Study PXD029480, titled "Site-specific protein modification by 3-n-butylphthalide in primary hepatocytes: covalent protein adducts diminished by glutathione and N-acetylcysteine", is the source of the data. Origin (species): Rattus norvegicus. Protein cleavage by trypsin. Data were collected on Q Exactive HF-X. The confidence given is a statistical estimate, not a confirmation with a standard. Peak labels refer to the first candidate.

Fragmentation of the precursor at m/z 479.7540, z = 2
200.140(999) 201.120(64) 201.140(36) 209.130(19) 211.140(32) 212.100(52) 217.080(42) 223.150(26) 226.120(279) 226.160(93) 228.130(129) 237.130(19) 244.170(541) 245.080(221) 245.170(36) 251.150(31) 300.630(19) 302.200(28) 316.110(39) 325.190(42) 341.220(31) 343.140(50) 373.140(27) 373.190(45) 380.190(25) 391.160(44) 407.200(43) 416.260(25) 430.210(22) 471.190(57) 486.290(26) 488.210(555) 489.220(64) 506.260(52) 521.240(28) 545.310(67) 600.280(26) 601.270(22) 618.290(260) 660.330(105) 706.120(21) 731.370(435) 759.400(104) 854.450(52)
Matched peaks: 407.200 [y3 +MEK], 521.240 [y4 +N], 618.290 [y5 +P], 731.370 [y6 +I], 228.130 [b2 +NI], 341.220 [b3 +I], 600.280 [y5-H2O], 601.270 [y5-NH3], 200.140 [a2]
Candidates: {"NIIPNMEK": "strong, 90%"}
Formula: C41H71N11O13S
Bond coverage: 4 of 7
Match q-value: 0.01
Order not shown by the fragments: N1-I2, M6-K8